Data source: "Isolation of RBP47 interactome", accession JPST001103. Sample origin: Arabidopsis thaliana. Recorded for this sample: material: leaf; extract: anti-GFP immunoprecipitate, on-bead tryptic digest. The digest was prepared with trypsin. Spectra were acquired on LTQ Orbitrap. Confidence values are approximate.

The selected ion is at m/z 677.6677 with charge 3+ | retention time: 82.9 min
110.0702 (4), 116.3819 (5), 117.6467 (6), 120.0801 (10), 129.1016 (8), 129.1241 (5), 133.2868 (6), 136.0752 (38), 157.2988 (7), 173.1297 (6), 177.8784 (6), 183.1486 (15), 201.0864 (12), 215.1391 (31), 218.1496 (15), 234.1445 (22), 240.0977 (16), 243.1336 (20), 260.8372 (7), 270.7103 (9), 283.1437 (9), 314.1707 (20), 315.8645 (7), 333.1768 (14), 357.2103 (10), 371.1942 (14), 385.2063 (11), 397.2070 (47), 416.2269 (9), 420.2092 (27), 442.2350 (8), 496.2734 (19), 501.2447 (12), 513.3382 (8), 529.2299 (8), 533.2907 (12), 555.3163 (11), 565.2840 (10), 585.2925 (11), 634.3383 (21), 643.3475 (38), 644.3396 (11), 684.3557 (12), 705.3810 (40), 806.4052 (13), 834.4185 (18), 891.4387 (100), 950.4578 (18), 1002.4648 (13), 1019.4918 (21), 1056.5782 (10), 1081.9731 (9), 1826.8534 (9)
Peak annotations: y1-H2O = 129.1016; EA internal = 201.0864; a2 = 215.1391; y2 = 218.1496; b2 = 243.1336; b3 = 314.1707; y3 = 333.1768; a4 = 357.2103; EAAV internal = 371.1942; b4 = 385.2063; y4 = 420.2092; y10-H2O^2 = 501.2447; y5 = 533.2907; b6 = 555.3163; y11-H2O^2 = 565.2840; y6 = 634.3383; b7 = 684.3557; y7 = 705.3810; y8 = 834.4185; y9 = 891.4387; y19-H2O^2 = 950.4578; y10-NH3 = 1002.4648; y10 = 1019.4918
Peptide: LEAAVAEAEQQGEATLSDAK (very high)
Modified residues: none
Elemental formula: C84H139N23O35
Theoretical neutral mass: 2029.9804 Da
Precursor mass error: +0.4 ppm
Intensity explained: 56%
Backbone bonds with an ion: 14 of 19
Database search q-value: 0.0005